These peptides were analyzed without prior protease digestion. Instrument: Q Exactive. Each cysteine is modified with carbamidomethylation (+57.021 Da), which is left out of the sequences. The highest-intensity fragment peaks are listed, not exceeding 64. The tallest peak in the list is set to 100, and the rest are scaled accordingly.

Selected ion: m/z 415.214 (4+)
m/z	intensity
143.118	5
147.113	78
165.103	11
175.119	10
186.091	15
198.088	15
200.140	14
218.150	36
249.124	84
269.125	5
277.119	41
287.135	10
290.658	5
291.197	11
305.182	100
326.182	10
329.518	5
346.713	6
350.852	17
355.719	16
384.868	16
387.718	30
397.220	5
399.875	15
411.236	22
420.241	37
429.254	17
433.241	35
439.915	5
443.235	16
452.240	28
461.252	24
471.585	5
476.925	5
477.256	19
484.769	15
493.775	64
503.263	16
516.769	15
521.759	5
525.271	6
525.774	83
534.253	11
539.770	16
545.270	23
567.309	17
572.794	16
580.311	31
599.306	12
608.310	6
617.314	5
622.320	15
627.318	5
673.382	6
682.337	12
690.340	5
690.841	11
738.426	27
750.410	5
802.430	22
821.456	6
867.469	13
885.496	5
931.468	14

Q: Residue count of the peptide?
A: 14 residues long.

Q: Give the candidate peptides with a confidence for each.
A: FEEM[+15.9949]RKAGIFQSAK (high)

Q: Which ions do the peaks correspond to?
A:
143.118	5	none
147.113	78	y1
165.103	11	none
175.119	10	none
186.091	15	none
198.088	15	none
200.140	14	y2-H2O
218.150	36	y2
249.124	84	a2
269.125	5	internal QSA-H2O
277.119	41	b2
287.135	10	internal QSA
290.658	5	y5 2+
291.197	11	none
305.182	100	y3
326.182	10	none
329.518	5	none
346.713	6	none
350.852	17	none
355.719	16	none
384.868	16	none
387.718	30	none
397.220	5	none
399.875	15	none
411.236	22	none
420.241	37	none
429.254	17	none
433.241	35	y4
439.915	5	none
443.235	16	none
452.240	28	none
461.252	24	y12 3+
471.585	5	none
476.925	5	none
477.256	19	none
484.769	15	none
493.775	64	none
503.263	16	none
516.769	15	none
521.759	5	none
525.271	6	none
525.774	83	none
534.253	11	none
539.770	16	b9 2+
545.270	23	none
567.309	17	none
572.794	16	none
580.311	31	y5
599.306	12	none
608.310	6	none
617.314	5	none
622.320	15	none
627.318	5	none
673.382	6	none
682.337	12	none
690.340	5	none
690.841	11	none
738.426	27	none
750.410	5	y7
802.430	22	none
821.456	6	y8
867.469	13	none
885.496	5	none
931.468	14	none

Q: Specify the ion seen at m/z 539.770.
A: The ion b9 2+ accounts for m/z 539.770: the first 9 residues (FEEMRKAGI), charge 2+.

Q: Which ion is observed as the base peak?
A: mz=305.182; ion=y3; description=the last 3 residues (SAK), charge 1+

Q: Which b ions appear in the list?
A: b2 and b9.